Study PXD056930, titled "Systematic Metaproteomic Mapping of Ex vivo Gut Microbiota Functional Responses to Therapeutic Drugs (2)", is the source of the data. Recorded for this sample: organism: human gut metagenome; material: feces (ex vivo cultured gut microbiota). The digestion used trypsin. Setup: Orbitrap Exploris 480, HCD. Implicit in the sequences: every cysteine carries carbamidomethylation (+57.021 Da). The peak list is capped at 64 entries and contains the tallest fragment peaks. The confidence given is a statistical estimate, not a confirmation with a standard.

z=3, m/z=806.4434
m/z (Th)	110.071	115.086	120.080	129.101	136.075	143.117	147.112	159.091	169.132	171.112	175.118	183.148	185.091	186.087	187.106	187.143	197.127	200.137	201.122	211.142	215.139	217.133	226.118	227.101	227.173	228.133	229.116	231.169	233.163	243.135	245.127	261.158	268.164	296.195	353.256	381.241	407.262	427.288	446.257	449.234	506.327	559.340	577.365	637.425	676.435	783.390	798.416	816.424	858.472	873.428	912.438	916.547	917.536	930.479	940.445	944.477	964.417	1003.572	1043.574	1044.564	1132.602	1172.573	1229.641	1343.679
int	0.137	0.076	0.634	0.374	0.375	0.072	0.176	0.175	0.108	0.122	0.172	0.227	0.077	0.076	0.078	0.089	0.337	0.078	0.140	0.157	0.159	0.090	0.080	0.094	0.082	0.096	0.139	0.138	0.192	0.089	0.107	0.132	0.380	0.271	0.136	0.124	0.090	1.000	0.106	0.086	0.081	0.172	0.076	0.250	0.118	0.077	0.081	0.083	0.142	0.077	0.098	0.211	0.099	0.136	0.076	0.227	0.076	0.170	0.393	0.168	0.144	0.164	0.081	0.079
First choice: FINKPDTGAVELESPFILLADK - highly likely, 90%
Mods: none | Formula: C112H177N25O34 | Precursor mass error: +8.0 ppm | Intensity explained: 29% | Cleavages seen: 11 of 21 | Neutral mass: 2416.308 Da | Residues whose order the peaks leave open: F1-I2, N3-T7, G8-A9, V10-E11, P15-F16, L19-D21
Fragment ions: 120.080 [imm. F] | 129.101 [y1-18] | 944.477 [b9] | 916.547 [y8] | 233.163 [a2] | 147.112 [y1] | 559.340 [y5] | 1003.572 [y9] | 1172.573 [b11] | 1132.602 [y10] | 261.158 [b2] | 446.257 [y4] | 228.133 [internal GAV] | 816.424 [b7] | 798.416 [b7-18] | 873.428 [b16(2+)]